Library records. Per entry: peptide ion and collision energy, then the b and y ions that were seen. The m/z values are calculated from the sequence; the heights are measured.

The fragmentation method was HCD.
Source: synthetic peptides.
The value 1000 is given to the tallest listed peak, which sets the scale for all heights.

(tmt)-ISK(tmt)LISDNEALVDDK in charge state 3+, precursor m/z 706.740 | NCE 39
(147.113, 290) (y1); (262.140, 590) (y2); (343.254, 120) (b1); (377.167, 300) (y3); (394.276, 90) (b3++); (430.286, 40) (b2); (450.818, 210) (b4++); (476.235, 140) (y4)
(507.360, 330) (b5++); (550.876, 100) (b6++); (589.319, 40) (y5); (608.389, 600) (b7++); (660.356, 30) (y6); (665.411, 460) (b8++); (729.932, 1000) (b9++); (765.451, 920) (b10++)
(787.544, 10) (b3); (821.993, 170) (b11++); (871.527, 20) (b12++); (900.628, 20) (b4); (903.442, 10) (y8); (929.040, 40) (b13++); (986.554, 10) (b14++); (1013.712, 20) (b5)
(1215.771, 10) (b7); (1458.857, 10) (b9)

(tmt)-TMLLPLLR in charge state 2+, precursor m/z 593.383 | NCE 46
(175.119, 710) (y1); (288.203, 70) (y2); (331.218, 270) (b1); (401.287, 20) (y3); (462.258, 660) (b2); (498.340, 230) (y4); (575.342, 1000) (b3); (611.424, 80) (y5)
(688.427, 700) (b4); (724.508, 50) (y6); (785.479, 30) (b5); (855.548, 70) (y7); (898.563, 30) (b6)

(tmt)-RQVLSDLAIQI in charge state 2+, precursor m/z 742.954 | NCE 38
(132.102, 20) (y1); (260.160, 90) (y2); (373.245, 20) (y3); (386.271, 30) (b1); (407.261, 20) (b5++); (464.774, 1000) (b6++); (521.316, 490) (b7++); (556.835, 900) (b8++)
(613.377, 170) (b9++); (677.406, 130) (b10++); (726.482, 20) (b4); (813.514, 10) (b5); (928.541, 250) (b6); (1041.625, 100) (b7); (1112.662, 370) (b8); (1225.747, 100) (b9)

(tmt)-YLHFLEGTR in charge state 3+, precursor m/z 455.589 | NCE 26
(175.119, 70) (y1); (322.192, 1000) (b3++); (333.188, 220) (y3); (361.695, 40) (y6++); (393.234, 100) (b1); (395.726, 440) (b4++); (430.225, 90) (y7++); (452.268, 100) (b5++)
(462.231, 560) (y4); (506.318, 660) (b2); (516.789, 80) (b6++); (575.315, 760) (y5); (643.377, 500) (b3); (722.383, 490) (y6); (790.445, 40) (b4)